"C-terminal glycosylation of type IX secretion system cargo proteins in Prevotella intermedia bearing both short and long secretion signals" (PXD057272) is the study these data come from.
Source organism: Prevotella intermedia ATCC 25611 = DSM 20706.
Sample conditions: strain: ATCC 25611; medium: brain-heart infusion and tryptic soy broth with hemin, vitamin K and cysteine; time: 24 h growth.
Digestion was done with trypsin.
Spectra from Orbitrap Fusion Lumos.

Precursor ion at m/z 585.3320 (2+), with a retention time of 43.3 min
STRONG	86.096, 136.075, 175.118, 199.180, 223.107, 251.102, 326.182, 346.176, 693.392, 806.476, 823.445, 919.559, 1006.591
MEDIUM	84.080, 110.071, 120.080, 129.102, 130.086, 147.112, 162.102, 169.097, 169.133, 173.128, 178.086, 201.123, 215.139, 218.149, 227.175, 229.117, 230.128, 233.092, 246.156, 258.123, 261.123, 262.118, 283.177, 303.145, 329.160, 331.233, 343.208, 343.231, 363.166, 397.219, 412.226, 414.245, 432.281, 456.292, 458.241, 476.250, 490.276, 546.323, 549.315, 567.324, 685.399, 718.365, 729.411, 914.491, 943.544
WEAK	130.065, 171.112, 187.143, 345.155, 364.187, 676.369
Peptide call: YSIIFNTLAK
ID confidence: 0.99
Molecular formula: C56H88N12O15; Calculated mass: 1168.6492 Da; Error: +0.2 ppm; Protein match: DNA-directed RNA polymerase (rpoB, K4LMZ7); Protein's organism: Prevotella intermedia; Measured neutral mass: 1168.649 Da
Ion assignments: 84.080 (K-NH3 immonium), 86.096 (L/I immonium), 120.080 (F immonium), 129.102 (y1-H2O), 130.086 (y1-NH3), 136.075 (Y immonium), 147.112 (y1), 187.143 (internal-TL-CO), 199.180 (internal-II-CO), 201.123 (y2-NH3), 215.139 (internal-TL), 218.149 (y2), 223.107 (a2), 227.175 (internal-II), 233.092 (b2-H2O), 251.102 (b2), 262.118 (internal-FN), 331.233 (y3), 345.155 (internal-FNT-H2O), 346.176 (b3-H2O), 363.166 (internal-FNT), 364.187 (b3), 432.281 (y4), 476.250 (internal-IFNT), 546.323 (y5), 676.369 (y6-NH3), 693.392 (y6), 806.476 (y7), 919.559 (y8), 1006.591 (y9)